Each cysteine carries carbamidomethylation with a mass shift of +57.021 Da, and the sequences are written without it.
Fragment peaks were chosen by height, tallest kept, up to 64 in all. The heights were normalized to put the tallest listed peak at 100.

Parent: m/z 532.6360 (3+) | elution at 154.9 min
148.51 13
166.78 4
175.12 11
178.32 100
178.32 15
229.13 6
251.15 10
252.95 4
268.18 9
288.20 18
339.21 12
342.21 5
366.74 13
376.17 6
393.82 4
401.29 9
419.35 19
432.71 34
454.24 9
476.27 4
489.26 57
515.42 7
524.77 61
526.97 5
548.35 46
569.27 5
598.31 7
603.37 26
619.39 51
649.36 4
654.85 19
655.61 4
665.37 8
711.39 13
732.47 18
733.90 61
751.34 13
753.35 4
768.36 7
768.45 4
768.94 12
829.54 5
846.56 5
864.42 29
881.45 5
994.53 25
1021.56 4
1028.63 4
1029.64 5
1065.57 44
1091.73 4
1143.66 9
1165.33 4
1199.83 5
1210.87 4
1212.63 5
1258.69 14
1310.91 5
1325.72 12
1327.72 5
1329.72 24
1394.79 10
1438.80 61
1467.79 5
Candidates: {"IHADDAAGLLAFLLR": "confident"}
PTMs: none | Elemental formula: C73H118N20O20 | Calculated mass: 1594.8831 Da | Mass error: +1.9 ppm | Intensity explained: 75% | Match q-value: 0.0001 | Measured neutral mass: 1594.886 Da
Peak annotations: 175.12 -> y1, 288.20 -> y2, 401.29 -> y3, 548.35 -> y4, 619.39 -> y5, 732.47 -> y6, 366.74 -> y6++, 603.37 -> z5, 829.54 -> z7, 1028.63 -> z10, 1143.66 -> z11, 1258.69 -> z12, 1329.72 -> z13, 665.37 -> z13++, 733.90 -> z14++, 251.15 -> b2, 751.34 -> b8, 376.17 -> b8++, 864.42 -> b9, 432.71 -> b9++, 489.26 -> b10++, 524.77 -> b11++, 598.31 -> b12++, 654.85 -> b13++, 711.39 -> b14++, 268.18 -> c2, 339.21 -> c3, 454.24 -> c4, 569.27 -> c5, 768.36 -> c8, 881.45 -> c9, 994.53 -> c10, 1065.57 -> c11, 1212.63 -> c12, 1325.72 -> c13, 1438.80 -> c14, 1029.64 -> z10+H, 1467.79 -> z14+H

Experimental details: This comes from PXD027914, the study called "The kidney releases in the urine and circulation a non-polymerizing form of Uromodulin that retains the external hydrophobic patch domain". Experimental condition: organism: Homo sapiens; method: Orbitrap Fusion Lumos, trypsin digest, EThcD. enzyme=trypsin. The technique used to fragment the peptides was EThcD.